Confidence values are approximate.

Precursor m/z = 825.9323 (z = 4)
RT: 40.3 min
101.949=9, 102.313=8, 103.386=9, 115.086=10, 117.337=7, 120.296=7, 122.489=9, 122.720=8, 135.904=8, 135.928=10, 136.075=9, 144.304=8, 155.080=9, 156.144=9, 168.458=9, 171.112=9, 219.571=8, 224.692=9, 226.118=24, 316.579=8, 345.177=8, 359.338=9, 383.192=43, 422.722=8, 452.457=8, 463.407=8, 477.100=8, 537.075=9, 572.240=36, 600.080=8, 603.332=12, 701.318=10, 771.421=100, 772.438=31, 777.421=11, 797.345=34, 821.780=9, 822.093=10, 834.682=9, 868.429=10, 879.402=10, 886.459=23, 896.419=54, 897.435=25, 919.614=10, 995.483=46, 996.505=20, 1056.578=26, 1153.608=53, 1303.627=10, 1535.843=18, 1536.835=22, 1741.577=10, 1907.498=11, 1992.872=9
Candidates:
1. DRDGQPQVVPVEGSLREVSVPGLDPAHRYK | 0.90
Modified residues: none | Formula: C143H230N44O46 | Calculated mass: 3299.7011 Da | Mass error: -0.3 ppm | Intensity explained: 53% | Protein: Tenascin-X (TNXB, P22105) | Location: 1812-1841 | Neutral mass: 3299.700 Da
Labelled peaks: 771.42 (y6) | 896.42 (b8) | 1153.61 (y10) | 995.48 (b9) | 383.19 (internal PVEG) | 572.24 (b5) | 797.35 (b7) | 226.12 (internal QP) | 886.46 (y7) | 603.33 (y4) | 879.40 (b8-NH3) | 868.43 (y7-H2O) | 1303.63 (b12-NH3) | 171.11 (internal GL) | 155.08 (internal PG) | 136.08 (imm. Y)

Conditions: The analysed material came from Homo sapiens. Proteins were cut into peptides with trypsin. The experiment used HCD for fragmentation.